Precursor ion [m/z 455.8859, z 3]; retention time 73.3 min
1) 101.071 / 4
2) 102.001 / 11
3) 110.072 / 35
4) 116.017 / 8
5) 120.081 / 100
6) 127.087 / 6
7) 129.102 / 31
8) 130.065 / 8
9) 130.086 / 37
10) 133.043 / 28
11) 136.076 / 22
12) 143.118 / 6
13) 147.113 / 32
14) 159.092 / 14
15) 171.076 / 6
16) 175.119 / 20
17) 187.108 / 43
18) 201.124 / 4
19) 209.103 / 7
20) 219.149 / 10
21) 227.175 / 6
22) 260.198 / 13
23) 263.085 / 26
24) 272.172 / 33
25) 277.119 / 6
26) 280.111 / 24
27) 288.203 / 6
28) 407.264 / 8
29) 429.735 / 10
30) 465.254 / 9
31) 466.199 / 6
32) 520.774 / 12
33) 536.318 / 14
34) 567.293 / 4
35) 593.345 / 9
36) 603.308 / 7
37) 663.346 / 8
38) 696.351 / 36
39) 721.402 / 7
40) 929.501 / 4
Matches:
1. C(cam)FEAHQWFLK, 0.99
PTMs: carbamidomethylation on C1
Monoisotopic mass: 1364.6336 Da
Mass error: +1.7 ppm
From protein: Protein PML (PML, P29590)
Protein positions: 151-160
Observed mass: 1364.636 Da
Residues whose order the peaks leave open: F2-E3
Peak annotations:
- 147.11: y1
- 260.20: y2
- 407.26: y3
- 593.35: y4
- 721.40: y5
- 429.74: y6++
- 929.50: y7
- 465.25: y7++
- 603.31: y9++
- 129.10: y1-H2O
- 130.09: y1-NH3
- 520.77: y8-H2O++
- 133.04: a1
- 280.11: a2
- 209.10: int. AH
- 277.12: int. FE
- 101.07: immonium Q
- 110.07: immonium H
- 120.08: immonium F
- 159.09: immonium W

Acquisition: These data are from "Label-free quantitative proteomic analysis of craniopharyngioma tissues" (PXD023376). Sample species: Homo sapiens. The sample: material: tumor tissue; clinical group: papillary craniopharyngioma. The proteins underwent trypsin digestion. Instrument: Q Exactive Plus (fragmentation by HCD).